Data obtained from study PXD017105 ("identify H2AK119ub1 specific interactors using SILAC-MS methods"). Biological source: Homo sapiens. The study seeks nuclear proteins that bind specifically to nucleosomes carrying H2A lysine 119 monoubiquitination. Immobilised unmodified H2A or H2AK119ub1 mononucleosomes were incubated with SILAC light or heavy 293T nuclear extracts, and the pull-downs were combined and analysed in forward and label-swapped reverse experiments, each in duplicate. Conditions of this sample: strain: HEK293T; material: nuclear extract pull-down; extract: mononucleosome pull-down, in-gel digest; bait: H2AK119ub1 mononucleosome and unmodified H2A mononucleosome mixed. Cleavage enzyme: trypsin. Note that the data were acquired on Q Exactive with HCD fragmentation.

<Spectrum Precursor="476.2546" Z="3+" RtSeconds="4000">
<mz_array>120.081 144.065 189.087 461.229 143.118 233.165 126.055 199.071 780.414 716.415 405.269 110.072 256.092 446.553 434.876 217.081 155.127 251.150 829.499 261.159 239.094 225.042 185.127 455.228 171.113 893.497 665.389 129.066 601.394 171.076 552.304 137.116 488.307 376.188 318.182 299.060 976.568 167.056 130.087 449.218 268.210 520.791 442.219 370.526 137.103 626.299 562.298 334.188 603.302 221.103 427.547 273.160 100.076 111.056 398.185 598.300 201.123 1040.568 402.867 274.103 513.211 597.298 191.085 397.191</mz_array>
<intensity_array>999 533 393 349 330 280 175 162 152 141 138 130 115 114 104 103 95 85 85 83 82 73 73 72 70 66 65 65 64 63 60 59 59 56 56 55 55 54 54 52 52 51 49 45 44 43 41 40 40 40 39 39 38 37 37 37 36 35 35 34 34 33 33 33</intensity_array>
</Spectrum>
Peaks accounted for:
155.127,y1 +K(+8)
268.210,y2 +L
405.269,y3 +H
552.304,y4 +M(ox)
665.389,y5 +L
780.414,y6 +D
893.497,y7 +L
1040.568,y8 +F
520.791,y8++
217.081,b2 +DT
274.103,b3 +G
137.116,y1-H2O
488.307,y4-CH4SO
601.394,y5-CH4SO
716.415,y6-CH4SO
829.499,y7-CH4SO
976.568,y8-CH4SO
199.071,b2-H2O
256.092,b3-H2O
189.087,a2
318.182,int(GIF)
376.188,int(FLD)
398.185,int(LM(ox)H)
513.211,int(DLM(ox)H)
110.072,H immonium
120.081,F immonium
Rank 1: DTGIFLDLM(ox)HLK(+8) [99%]
Modified residues: oxidation on M9 and a heavy SILAC label on K12
Calculated mass: 1425.7417 Da
Mass error: +0.2 ppm
Bond coverage: 10 of 11
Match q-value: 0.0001
From protein: X-ray repair cross-complementing protein 6 (XRCC6, P12956)
Taxon: Homo sapiens
Order not shown by the fragments: D1-T2